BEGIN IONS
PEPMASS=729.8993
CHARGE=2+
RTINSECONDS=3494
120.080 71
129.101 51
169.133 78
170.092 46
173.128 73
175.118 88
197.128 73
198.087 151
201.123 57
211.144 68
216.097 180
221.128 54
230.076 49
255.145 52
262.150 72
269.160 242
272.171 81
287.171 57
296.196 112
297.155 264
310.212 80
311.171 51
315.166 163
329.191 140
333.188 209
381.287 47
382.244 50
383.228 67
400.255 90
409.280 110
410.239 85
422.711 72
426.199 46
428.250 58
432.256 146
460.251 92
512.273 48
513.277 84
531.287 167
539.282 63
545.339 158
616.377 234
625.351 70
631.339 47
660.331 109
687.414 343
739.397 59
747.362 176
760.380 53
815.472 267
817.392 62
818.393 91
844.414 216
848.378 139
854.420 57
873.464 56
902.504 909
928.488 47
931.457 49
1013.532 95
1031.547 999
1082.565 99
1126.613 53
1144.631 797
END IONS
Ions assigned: 175.118: y1+ | 262.150: y2+ | 333.188: y3+ | 432.256: y4+ | 545.339: y5+ | 616.377: y6+ | 687.414: y7+ | 815.472: y8+ | 902.504: y9+ | 1031.547: y10+ | 1144.631: y11+ | 216.097: b3+ | 315.166: b4+ | 428.250: b5+ | 1126.613: b12+ | 1013.532: y10-H2O+ | 198.087: b3-H2O+ | 297.155: b4-H2O+ | 410.239: b5-H2O+ | 539.282: b6-H2O+ | 287.171: a4+ | 400.255: a5+ | 173.128: internal-TV-CO | 201.123: internal-TV
Top hit: GGTVLESQAALVASR
Estimated probability: 0.99
Close rivals: none in contention
Calculated mass: 1457.7838 Da | Bond coverage: 12 of 14 | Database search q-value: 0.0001

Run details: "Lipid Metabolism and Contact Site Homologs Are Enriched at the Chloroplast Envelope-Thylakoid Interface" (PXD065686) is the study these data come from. The sample under study is from Lathyrus oleraceus. The sample: material: chloroplast membrane fraction; extract: sucrose gradient membrane fraction, in-gel tryptic digest. The protease here was trypsin. Recorded on Orbitrap Eclipse.